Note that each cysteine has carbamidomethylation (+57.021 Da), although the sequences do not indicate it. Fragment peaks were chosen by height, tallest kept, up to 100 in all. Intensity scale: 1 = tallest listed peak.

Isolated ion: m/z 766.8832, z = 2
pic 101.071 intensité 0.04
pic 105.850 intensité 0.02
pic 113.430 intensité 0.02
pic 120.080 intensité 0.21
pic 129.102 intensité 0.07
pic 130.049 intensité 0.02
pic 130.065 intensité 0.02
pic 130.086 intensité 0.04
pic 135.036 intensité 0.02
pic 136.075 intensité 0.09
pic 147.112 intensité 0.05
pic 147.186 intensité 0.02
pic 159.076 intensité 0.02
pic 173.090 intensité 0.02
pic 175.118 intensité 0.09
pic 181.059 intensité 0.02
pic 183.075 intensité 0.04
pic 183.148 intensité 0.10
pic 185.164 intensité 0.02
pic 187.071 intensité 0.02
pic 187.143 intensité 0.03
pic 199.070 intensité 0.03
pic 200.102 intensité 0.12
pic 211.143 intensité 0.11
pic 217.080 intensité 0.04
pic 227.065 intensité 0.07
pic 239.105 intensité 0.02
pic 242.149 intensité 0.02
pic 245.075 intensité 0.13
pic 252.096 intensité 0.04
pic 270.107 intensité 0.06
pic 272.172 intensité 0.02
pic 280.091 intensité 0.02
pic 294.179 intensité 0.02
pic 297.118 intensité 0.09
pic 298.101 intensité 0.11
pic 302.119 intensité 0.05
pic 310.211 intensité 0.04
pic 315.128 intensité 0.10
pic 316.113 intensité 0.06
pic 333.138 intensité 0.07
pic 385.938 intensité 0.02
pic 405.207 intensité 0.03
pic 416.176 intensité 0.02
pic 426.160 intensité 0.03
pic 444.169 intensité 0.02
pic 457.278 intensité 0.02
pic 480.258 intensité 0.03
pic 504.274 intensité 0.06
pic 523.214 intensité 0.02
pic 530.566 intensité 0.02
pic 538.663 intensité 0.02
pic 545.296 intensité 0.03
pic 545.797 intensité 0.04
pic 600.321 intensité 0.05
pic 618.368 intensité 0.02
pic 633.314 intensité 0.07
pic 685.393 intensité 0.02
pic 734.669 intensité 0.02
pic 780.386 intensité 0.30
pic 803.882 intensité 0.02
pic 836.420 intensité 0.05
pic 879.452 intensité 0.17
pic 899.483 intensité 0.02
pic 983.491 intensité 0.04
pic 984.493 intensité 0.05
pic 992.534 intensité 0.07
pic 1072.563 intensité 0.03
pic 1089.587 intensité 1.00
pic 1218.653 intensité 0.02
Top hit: EDAQPLVFEVTER
Chance of being right: 99%
PTMs: none | Formula: C67H105N17O24 | Monoisotopic mass: 1531.7518 Da | Intensity explained: 72% | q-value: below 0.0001
Fragment ions: immonium Q = 101.071; immonium F = 120.080; internal DA-CO = 159.076; y1 = 175.118; internal PL-CO = 183.148; internal DA = 187.071; internal AQ = 200.102; internal PL = 211.143; a2 = 217.080; b2-H2O = 227.065; b2 = 245.075; b3-H2O = 298.101; internal PLV = 310.211; internal DAQ = 315.128; b3 = 316.113; y3 = 405.207; a4 = 416.176; b4-H2O = 426.160; b4 = 444.169; internal PLVF = 457.278; y4 = 504.274; b5-H2O = 523.214; y9++ = 545.296; y9++ isotope = 545.797; y10-H2O++ = 600.321; y5 = 633.314; y6 = 780.386; y7 = 879.452; y8 = 992.534; y9-NH3 = 1072.563; y9 = 1089.587

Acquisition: The study asks how loss of mitochondrial tRNA and ribosomal protein genes has reshaped the mitochondrial translation machinery, by comparing proteomes of purified mitochondria, purified chloroplasts and total leaf tissue across flowering plants with different mitochondrial gene content. Two biological replicates were taken per species and sample type. This subset holds the Arabidopsis thaliana purified chloroplast replicates. The digest was prepared with trypsin. Tandem mass spectra were obtained on Q Exactive HF by means of HCD fragmentation.